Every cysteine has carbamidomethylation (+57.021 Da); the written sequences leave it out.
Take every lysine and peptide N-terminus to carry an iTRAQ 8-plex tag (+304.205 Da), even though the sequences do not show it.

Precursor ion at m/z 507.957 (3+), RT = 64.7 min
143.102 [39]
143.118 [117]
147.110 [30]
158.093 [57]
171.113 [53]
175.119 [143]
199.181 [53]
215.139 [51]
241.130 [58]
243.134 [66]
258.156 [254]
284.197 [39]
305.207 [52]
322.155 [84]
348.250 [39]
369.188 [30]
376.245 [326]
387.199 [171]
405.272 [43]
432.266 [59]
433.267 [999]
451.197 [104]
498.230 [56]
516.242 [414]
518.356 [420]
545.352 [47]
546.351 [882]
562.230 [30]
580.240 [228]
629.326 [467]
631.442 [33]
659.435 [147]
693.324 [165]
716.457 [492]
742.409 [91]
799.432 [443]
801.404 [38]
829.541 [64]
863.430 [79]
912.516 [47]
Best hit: AGLLGLLEEM[Oxidation]R
Probability: 99%
Modified residues: oxidation on M10
Calculated mass: 1520.8539 Da
Cleavages seen: 10 of 10
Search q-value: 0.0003
Residues whose order the peaks leave open: none
Fragment assignments:
175.119  y1
322.155  y2
451.197  y3
580.240  y4
693.324  y5
863.430  y7
376.245  b1
433.267  b2
546.351  b3
659.435  b4
716.457  b5
829.541  b6
158.093  y1-NH3
258.156  y2-CH4SO
387.199  y3-CH4SO
516.242  y4-CH4SO
562.230  y4-H2O
629.326  y5-CH4SO
742.409  y6-CH4SO
799.432  y7-CH4SO
912.516  y8-CH4SO
348.250  a1
405.272  a2
518.356  a3
631.442  a4
143.118  GL-CO internal
171.113  GL internal
215.139  LE-CO internal
243.134  LE internal
284.197  GLL internal

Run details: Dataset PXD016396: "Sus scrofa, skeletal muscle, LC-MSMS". Taxonomy: Sus scrofa domesticus. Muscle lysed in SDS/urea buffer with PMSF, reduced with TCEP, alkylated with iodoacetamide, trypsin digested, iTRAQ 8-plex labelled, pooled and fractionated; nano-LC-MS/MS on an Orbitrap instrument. Protease for the digest: trypsin. The spectra come from Orbitrap Fusion, and fragmentation was by HCD.